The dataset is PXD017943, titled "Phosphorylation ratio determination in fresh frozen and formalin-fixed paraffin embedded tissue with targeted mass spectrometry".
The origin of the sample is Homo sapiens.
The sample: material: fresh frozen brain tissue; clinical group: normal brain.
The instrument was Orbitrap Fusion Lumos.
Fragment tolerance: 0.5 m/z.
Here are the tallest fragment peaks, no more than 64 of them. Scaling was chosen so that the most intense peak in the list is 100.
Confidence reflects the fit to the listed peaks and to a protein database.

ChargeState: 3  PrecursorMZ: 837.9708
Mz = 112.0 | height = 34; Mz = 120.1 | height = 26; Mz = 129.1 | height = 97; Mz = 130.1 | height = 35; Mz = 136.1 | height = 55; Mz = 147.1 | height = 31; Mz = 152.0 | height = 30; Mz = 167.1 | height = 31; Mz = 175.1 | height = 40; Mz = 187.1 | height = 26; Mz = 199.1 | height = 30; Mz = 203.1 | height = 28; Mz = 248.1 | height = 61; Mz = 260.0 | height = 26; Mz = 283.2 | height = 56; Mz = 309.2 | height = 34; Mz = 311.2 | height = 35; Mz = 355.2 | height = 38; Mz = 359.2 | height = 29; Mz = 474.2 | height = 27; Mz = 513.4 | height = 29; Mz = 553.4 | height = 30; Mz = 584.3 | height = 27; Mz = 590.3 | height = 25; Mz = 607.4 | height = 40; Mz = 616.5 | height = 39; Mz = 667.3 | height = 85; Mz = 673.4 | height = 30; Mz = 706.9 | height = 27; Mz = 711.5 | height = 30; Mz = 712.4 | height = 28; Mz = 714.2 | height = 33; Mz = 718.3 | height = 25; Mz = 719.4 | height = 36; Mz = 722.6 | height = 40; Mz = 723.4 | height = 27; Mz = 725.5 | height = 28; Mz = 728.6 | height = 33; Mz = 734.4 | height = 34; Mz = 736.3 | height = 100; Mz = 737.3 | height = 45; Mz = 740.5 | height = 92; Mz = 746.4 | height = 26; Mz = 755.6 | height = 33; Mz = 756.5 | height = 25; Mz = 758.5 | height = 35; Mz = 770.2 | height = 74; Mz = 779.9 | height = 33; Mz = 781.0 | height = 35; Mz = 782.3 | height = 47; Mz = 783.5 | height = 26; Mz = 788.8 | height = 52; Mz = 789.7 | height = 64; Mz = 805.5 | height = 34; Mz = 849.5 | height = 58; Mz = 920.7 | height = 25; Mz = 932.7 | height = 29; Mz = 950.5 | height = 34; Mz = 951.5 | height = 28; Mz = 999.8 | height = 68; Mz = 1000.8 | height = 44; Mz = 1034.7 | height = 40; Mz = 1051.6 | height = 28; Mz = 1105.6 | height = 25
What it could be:
1. SDGVKES(+79.97)S(+79.97)ES(+79.97)TNTTIEDEDTK (25%)
2. SDGVKES(+79.97)S(+79.97)EST(+79.97)NTTIEDEDTK (20%)
3. SDGVKES(+79.97)SES(+79.97)T(+79.97)NTTIEDEDTK (20%)
4. SDGVKESS(+79.97)ES(+79.97)T(+79.97)NTTIEDEDTK (15%)
Precursor neutral mass: 2510.891 Da
Annotated peaks (top candidate):
Mz = 112.0 | height = 34 | id = ?; Mz = 120.1 | height = 26 | id = ?; Mz = 129.1 | height = 97 | id = y1-H2O; Mz = 130.1 | height = 35 | id = ?; Mz = 136.1 | height = 55 | id = ?; Mz = 147.1 | height = 31 | id = y1; Mz = 152.0 | height = 30 | id = ?; Mz = 167.1 | height = 31 | id = ?; Mz = 175.1 | height = 40 | id = a2; Mz = 187.1 | height = 26 | id = ?; Mz = 199.1 | height = 30 | id = ?; Mz = 203.1 | height = 28 | id = b2; Mz = 248.1 | height = 61 | id = y2; Mz = 260.0 | height = 26 | id = b3; Mz = 283.2 | height = 56 | id = ?; Mz = 309.2 | height = 34 | id = ?; Mz = 311.2 | height = 35 | id = ?; Mz = 355.2 | height = 38 | id = ?; Mz = 359.2 | height = 29 | id = b4; Mz = 474.2 | height = 27 | id = y4-H2O; Mz = 513.4 | height = 29 | id = ?; Mz = 553.4 | height = 30 | id = ?; Mz = 584.3 | height = 27 | id = ?; Mz = 590.3 | height = 25 | id = y5-NH3; Mz = 607.4 | height = 40 | id = y5; Mz = 616.5 | height = 39 | id = b6; Mz = 667.3 | height = 85 | id = ?; Mz = 673.4 | height = 30 | id = ?; Mz = 706.9 | height = 27 | id = ?; Mz = 711.5 | height = 30 | id = ?; Mz = 712.4 | height = 28 | id = ?; Mz = 714.2 | height = 33 | id = ?; Mz = 718.3 | height = 25 | id = y6-H2O; Mz = 719.4 | height = 36 | id = ?; Mz = 722.6 | height = 40 | id = ?; Mz = 723.4 | height = 27 | id = ?; Mz = 725.5 | height = 28 | id = ?; Mz = 728.6 | height = 33 | id = ?; Mz = 734.4 | height = 34 | id = ?; Mz = 736.3 | height = 100 | id = y6; Mz = 737.3 | height = 45 | id = y6 M+1; Mz = 740.5 | height = 92 | id = ?; Mz = 746.4 | height = 26 | id = ?; Mz = 755.6 | height = 33 | id = ?; Mz = 756.5 | height = 25 | id = ?; Mz = 758.5 | height = 35 | id = ?; Mz = 770.2 | height = 74 | id = ?; Mz = 779.9 | height = 33 | id = ?; Mz = 781.0 | height = 35 | id = ?; Mz = 782.3 | height = 47 | id = ?; Mz = 783.5 | height = 26 | id = ?; Mz = 788.8 | height = 52 | id = ?; Mz = 789.7 | height = 64 | id = ?; Mz = 805.5 | height = 34 | id = precursor-H3PO4^3+; Mz = 849.5 | height = 58 | id = y7; Mz = 920.7 | height = 25 | id = ?; Mz = 932.7 | height = 29 | id = ?; Mz = 950.5 | height = 34 | id = y8; Mz = 951.5 | height = 28 | id = ?; Mz = 999.8 | height = 68 | id = ?; Mz = 1000.8 | height = 44 | id = ?; Mz = 1034.7 | height = 40 | id = ?; Mz = 1051.6 | height = 28 | id = y9; Mz = 1105.6 | height = 25 | id = ?